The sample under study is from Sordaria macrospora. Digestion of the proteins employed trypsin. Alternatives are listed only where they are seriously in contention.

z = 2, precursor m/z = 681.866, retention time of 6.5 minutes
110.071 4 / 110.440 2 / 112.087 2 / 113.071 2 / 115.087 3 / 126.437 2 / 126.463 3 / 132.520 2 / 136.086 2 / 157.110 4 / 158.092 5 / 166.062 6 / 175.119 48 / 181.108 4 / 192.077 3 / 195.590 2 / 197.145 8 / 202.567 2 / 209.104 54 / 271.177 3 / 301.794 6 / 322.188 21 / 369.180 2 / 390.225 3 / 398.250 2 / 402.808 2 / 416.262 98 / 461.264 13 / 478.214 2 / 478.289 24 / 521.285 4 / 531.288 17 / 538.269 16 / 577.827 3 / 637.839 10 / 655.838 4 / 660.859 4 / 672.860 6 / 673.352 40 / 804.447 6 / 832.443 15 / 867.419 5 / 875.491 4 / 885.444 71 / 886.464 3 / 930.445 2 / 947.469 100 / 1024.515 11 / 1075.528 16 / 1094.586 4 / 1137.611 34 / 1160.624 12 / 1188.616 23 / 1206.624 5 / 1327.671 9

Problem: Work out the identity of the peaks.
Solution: y1 = 175.119 | y3 = 416.262 | y4 = 531.288 | y7 = 885.444 | b2 = 209.104 | b3 = 322.188 | b4 = 478.289 | b7 = 832.443 | b8 = 947.469 | b9 = 1075.528 | b9++ = 538.269 | b10 = 1188.616 | y1-H2O = 157.110 | y1-NH3 = 158.092 | y2-NH3 = 271.177 | y3-H2O = 398.250 | y8-NH3 = 1024.515 | y9-NH3 = 1137.611 | y10-NH3++ = 637.839 | b4-NH3 = 461.264 | b8-NH3 = 930.445 | a2 = 181.108 | a7 = 804.447 | a10 = 1160.624 | prec-H2O++ = 672.860 | prec-NH3++ = 673.352 | imm H = 110.071 | imm R-NH3 = 112.087

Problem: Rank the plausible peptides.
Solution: AHLRPQEDQLR - 0.99

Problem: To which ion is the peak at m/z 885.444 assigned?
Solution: The ion y7 gives the peak at m/z 885.444; it corresponds to the last 7 residues (PQEDQLR), charge 1+.

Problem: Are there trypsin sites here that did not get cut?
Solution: No, none.